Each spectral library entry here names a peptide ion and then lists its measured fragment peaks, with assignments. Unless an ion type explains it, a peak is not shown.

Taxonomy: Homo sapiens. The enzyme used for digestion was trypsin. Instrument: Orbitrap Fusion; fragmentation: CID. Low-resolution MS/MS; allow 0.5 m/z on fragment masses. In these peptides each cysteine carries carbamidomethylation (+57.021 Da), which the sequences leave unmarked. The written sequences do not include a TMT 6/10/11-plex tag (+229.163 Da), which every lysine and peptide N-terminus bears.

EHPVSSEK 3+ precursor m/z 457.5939
340.4 82 y4++
346.6 559 b4++
376.3 227 y1
390.2 172 b5++ or y5++
433.8 68 b6++
438.2 555 y6++
451.5 566 precursor-H2O+++
496.3 599 b2
497.3 87 b2 isotope
505.4 132 y2
592.4 197 y3
679.4 999 y4
680.4 171 y4 isotope
Confidence in the match: 99%

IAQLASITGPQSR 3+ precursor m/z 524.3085
398.3 65 b6-H2O++
407.6 126 b6++
455.0 632 b7-H2O++
463.8 191 b7++
487.2 228 y4
488.3 72 y4 isotope
505.5 143 b8-H2O++
514.5 999 b8++ or a3
518.5 181 precursor-H2O+++
534.0 184 b9-H2O++
542.5 137 b3
544.3 568 y5
545.3 165 y5 isotope
645.4 429 y6
646.4 200 y6 isotope
655.3 91 b4 or b11++
699.3 146 b12++
758.4 71 y7
845.5 82 y8
Confidence in the match: 99%